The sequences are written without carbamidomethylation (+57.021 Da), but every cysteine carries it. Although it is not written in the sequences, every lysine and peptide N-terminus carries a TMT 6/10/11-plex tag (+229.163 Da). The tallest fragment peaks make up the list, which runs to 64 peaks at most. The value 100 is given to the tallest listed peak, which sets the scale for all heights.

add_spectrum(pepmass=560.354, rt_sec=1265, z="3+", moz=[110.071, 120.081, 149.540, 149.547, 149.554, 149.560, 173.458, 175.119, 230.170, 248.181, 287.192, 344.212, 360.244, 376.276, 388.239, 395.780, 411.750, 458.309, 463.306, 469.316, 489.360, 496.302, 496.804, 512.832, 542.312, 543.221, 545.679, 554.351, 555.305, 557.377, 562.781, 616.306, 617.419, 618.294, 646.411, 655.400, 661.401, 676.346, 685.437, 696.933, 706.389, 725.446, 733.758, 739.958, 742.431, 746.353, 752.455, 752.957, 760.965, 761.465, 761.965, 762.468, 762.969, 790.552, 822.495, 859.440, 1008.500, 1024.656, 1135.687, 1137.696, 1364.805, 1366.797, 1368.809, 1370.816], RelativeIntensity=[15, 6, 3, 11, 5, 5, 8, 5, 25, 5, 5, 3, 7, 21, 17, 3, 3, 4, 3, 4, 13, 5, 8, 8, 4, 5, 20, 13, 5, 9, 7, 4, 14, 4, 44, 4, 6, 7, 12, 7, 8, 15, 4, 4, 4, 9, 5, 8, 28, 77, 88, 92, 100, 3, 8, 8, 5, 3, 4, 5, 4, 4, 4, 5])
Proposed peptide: GTPGLSFGKK 99%
PTMs: only the fixed ones | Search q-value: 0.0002 | From protein: Isobutyryl-CoA dehydrogenase, mitochondrial (ACAD8, Q9UKU7) | Species: Homo sapiens | Measured neutral mass: 1678.040 Da | Order not fixed by the main ion series: P3-G4, G8-K9
Interpreted peaks:
y1+	376.276
y3+	790.552
y3++	395.780
y4++	469.316
y5+	1024.656
y5++	512.832
y8++	646.411
y9++	696.933
b1+	287.192
b2+	388.239
b4+	542.312
b5+	655.400
b6+	742.431
a2+	360.244
precursor-H2O+++	554.351
imm(F)	120.081
intact tag	230.170

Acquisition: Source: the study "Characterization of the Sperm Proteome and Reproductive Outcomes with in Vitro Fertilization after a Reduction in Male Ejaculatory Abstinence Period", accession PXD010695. Taxonomy: Homo sapiens. Recorded for this sample: material: sperm from semen; clinical group: normal. Enzyme used for proteolysis: trypsin. Instrument: Orbitrap Fusion, HCD.